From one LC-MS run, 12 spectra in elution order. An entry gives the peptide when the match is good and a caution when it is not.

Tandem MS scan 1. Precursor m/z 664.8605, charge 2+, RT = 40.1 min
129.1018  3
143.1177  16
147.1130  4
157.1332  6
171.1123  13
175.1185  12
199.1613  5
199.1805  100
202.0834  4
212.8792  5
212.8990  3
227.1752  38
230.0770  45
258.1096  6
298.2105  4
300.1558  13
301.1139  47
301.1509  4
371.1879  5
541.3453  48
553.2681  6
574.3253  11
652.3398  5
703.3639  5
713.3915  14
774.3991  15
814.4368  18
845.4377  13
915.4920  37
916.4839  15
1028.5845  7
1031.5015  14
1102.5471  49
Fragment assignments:
147.11 y1 +K
574.33 y5
703.36 y6 +E
774.40 y7 +A
845.44 y8 +A
916.48 y9 +A
1031.50 y10 +D
1102.55 y11 +A
227.18 b2 +II
298.21 b3 +A
129.10 y1-18
199.18 a2
143.12 int GL-28
171.11 int GL
258.11 int QQ(deam)
300.16 int IAD
Candidates, best first:
1. IIADAAAEGLQQ(deam)K (uncertain)
2. IIADAAAEGLQ(deam)QK (outside chance)

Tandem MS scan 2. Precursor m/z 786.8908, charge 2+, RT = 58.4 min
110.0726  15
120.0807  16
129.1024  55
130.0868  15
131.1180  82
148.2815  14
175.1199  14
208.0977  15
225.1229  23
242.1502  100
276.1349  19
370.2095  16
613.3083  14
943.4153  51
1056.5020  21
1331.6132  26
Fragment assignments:
613.31 y5
943.42 y8 +SQN(deam)
1056.50 y9 +L
1331.61 y11 +QF
242.15 b2 +IQ
370.21 b3 +Q
129.10 y1-18
130.09 y1-17
225.12 b2-17
276.13 int QF
120.08 F immonium
Candidates, best first:
1. IQQFLSQN(deam)TYMAK (favoured)
2. IQQFLSQ(deam)NTYMAK (outside chance)

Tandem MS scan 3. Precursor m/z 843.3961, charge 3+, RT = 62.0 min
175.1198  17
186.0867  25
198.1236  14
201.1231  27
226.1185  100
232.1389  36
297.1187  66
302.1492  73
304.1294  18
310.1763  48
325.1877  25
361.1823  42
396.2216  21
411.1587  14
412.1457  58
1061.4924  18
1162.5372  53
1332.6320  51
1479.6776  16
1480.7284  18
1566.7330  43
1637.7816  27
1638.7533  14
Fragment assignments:
175.12 y1 +R
232.14 y2 +G
361.18 y3 +E
1061.49 y9
1162.54 y10 +T
1332.63 y12 +GL
1566.73 y14 +SF
1637.78 y15 +A
302.15 b3-18
198.12 int PQ-28
226.12 int PQ
325.19 int PQV
396.22 int PQVA
Candidates, best first:
1. ATFC(cam)SPQVASFGLTEQQ(deam)AKDEGR (uncertain)
2. ATFC(cam)SPQVASFGLTEQ(deam)QAKDEGR (uncertain)

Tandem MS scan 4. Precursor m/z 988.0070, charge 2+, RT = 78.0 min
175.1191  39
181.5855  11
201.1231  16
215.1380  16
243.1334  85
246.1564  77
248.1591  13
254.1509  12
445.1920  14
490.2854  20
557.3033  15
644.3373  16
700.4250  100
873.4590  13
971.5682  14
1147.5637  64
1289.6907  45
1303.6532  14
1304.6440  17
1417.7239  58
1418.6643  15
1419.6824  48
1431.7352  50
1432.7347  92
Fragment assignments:
175.12 y1 +R
246.16 y2 +A
557.30 y5 +PVD
644.34 y6 +S
1147.56 y11
1303.65 y13 +GV
1418.66 y14 +D
243.13 b2 +IE
1417.72 b14
215.14 a2
201.12 int VT
Candidates, best first:
1. IEVTLDGVSSTVESPVDAR as its M+1 isotope (probable)
Elemental formula: C83H140N22O33

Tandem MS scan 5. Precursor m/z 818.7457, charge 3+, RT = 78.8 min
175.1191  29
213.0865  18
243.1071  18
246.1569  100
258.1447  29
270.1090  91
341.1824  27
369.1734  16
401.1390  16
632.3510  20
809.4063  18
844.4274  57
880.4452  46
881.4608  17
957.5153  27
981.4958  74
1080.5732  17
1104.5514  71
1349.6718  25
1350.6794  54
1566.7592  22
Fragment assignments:
175.12 y1 +R
246.16 y2 +A
880.45 y8
981.50 y9 +T
1080.57 y10 +V
1349.67 y13 +PGD
632.35 b5
844.43 b7 +PD
957.52 b8 +L
1104.55 b9 +M(ox)
213.09 int PD
258.14 int VTG
270.11 int PGD
1350.68 y13 iso1
Candidates, best first:
1. RVQFTPDLM(ox)PGDVTGSLVYDAR as its M+1 isotope (probable)
Elemental formula: C107H169N29O35S

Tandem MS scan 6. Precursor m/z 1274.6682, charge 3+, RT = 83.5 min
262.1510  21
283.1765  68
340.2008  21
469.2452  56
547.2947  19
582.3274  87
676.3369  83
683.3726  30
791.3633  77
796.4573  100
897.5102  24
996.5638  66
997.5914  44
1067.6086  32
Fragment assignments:
262.15 y2 +SR
547.29 y4 +RE
676.34 y5 +E
791.36 y6 +D
283.18 b3 +GPK
340.20 b4 +G
469.25 b5 +E
582.33 b6 +L
683.37 b7 +T
796.46 b8 +L
897.51 b9 +T
996.56 b10 +V
1067.61 b11 +A
Candidates, best first:
1. GPKGELTLTVASPIEVAVEENQVLVSRPDDERESR as its M+2 isotope (probable)
Elemental formula: C162H271N47O59

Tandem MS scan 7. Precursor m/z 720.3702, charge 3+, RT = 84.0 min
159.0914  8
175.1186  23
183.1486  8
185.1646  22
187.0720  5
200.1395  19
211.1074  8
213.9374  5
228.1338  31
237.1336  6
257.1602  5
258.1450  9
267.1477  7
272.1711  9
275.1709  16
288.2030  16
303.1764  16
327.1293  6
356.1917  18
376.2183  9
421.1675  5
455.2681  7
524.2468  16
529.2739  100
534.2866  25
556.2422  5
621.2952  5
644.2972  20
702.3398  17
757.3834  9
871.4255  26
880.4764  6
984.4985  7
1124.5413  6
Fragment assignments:
175.12 y1 +R
303.18 y2 +Q
529.27 y4 +PE
644.30 y5 +D
757.38 y6 +L
871.43 y7 +N
984.50 y8 +L
228.13 b2 +VQ
356.19 b3 +Q
211.11 b2-17
200.14 a2
187.07 int DA
421.17 int YEQ
Candidates, best first:
1. VQQVYEQLDALNLDPEQR as its M+1 isotope (secure)
Elemental formula: C93H148N26O33

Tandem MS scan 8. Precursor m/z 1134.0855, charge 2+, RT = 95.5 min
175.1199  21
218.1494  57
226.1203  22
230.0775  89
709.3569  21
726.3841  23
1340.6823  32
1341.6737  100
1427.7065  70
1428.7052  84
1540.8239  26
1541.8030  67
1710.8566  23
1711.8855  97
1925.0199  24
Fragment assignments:
218.15 y2 +AK
1340.68 y11
1427.71 y12 +S
230.08 b2 +DN
726.38 b8
709.36 b8-17
1428.71 y12 iso1
Candidates, best first:
1. DNIGGVGLLSPELTKEFYDAK as its M+1 isotope (probable)
Elemental formula: C102H160N24O34

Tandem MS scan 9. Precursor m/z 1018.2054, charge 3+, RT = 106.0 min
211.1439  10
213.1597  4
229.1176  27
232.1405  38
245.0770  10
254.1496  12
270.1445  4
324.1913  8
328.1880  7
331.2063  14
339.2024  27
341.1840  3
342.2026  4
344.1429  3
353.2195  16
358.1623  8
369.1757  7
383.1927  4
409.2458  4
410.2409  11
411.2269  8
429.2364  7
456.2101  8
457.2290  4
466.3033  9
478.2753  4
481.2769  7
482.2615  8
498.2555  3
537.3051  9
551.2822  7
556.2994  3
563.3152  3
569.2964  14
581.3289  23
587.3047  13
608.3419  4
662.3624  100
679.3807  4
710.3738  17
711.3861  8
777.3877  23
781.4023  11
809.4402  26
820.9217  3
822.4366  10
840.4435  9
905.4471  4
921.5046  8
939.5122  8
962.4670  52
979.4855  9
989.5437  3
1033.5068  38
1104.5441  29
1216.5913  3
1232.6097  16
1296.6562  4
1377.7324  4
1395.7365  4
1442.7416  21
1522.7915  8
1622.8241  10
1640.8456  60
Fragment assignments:
232.14 y2 +GR
331.21 y3 +V
478.28 y4 +F
662.36 y6 +PS
777.39 y7 +D
229.12 b2 +EV
342.20 b3 +L
429.24 b4 +S
1216.59 y12-17
324.19 b3-18
411.23 b4-18
254.15 int PGV
270.14 int TAP
328.19 int VLD
341.18 int KDP
344.14 int DEV
353.22 int PGVV
358.16 int LDE
409.25 int PTPL
457.23 int VLDE
466.30 int PGVVL
482.26 int PLQ(deam)AA
581.33 int PGVVLD
Candidates, best first:
1. EVLSTAPGVVLDEVPTPLQ(deam)AAGKDPSFVGR as its M+2 isotope (favoured)
2. EVLSTAPGVVLDEVPTPLQAAGKDPSFVGR as its M+3 isotope (outside chance)

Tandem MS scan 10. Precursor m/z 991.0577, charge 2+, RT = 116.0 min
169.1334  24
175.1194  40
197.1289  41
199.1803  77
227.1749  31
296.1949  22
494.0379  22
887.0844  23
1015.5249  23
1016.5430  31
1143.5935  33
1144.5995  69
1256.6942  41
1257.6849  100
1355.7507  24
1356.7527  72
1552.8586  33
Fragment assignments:
175.12 y1 +R
1015.52 y9
1143.59 y10 +Q
1256.69 y11 +L
1355.75 y12 +V
227.17 b2 +LL
296.19 b3-18
199.18 a2
169.13 int PV-28
197.13 int PV
1144.60 y10 iso1
1356.75 y12 iso1
Candidates, best first:
1. LLSDPVVLQAIEDEALVR as its M+1 isotope (probable)
Elemental formula: C88H150N22O29

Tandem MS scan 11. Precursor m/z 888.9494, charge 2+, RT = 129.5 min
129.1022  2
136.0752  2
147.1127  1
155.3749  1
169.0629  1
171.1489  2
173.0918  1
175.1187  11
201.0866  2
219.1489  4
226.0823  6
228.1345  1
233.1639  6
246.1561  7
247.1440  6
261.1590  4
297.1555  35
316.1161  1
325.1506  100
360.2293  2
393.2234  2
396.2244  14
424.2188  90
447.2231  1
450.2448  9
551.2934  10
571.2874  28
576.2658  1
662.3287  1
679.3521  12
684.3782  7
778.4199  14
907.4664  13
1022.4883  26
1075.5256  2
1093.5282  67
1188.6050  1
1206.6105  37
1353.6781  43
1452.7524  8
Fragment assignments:
175.12 y1 +R
246.16 y2 +A
393.22 y3 +F
450.24 y4 +G
551.29 y5 +T
679.35 y6 +Q
778.42 y7 +V
907.47 y8 +E
1022.49 y9 +D
1093.53 y10 +A
1206.61 y11 +I
1353.68 y12 +F
1452.75 y13 +V
169.06 b2 +AN(-nh3)
226.08 b3 +G
325.15 b4 +V
424.22 b5 +V
571.29 b6 +F
684.38 b7 +I
662.33 y6-17
1075.53 y10-18
1188.61 y11-18
297.16 a4
396.22 a5
219.15 int VF-28
228.13 int VQ
233.16 int FI-28
247.14 int VF
261.16 int FI
316.12 int ADE
360.23 int VFI
447.22 int FIAD
Candidates, best first:
1. AN(-nh3)GVVFIADEVQTGFAR (favoured)

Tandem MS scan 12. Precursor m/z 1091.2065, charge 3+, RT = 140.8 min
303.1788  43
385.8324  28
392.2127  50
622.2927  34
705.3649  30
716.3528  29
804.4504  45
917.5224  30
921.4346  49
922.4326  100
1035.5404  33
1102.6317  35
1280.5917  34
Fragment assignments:
392.21 y4
705.36 y7 +DVV
804.45 y8 +V
917.52 y9 +L
1102.63 y11 +GQ
Candidates, best first:
1. TADAADYSLGQELTVDGLFEAGQLVDVVGTSK as its M+2 isotope (uncertain)
2. TADAADYSLGQ(deam)ELTVDGLFEAGQLVDVVGTSK as its M+1 isotope (outside chance)
3. TADAADYSLGQELTVDGLFEAGQ(deam)LVDVVGTSK as its M+1 isotope (outside chance)

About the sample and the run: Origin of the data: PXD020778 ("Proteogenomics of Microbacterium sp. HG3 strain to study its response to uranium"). Derived from Microbacterium sp. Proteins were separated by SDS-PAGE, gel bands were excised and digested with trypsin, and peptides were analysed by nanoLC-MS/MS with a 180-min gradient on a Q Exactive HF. Sample details: strain: HG3. Proteolytic enzyme: trypsin. Source instrument: Q Exactive HF.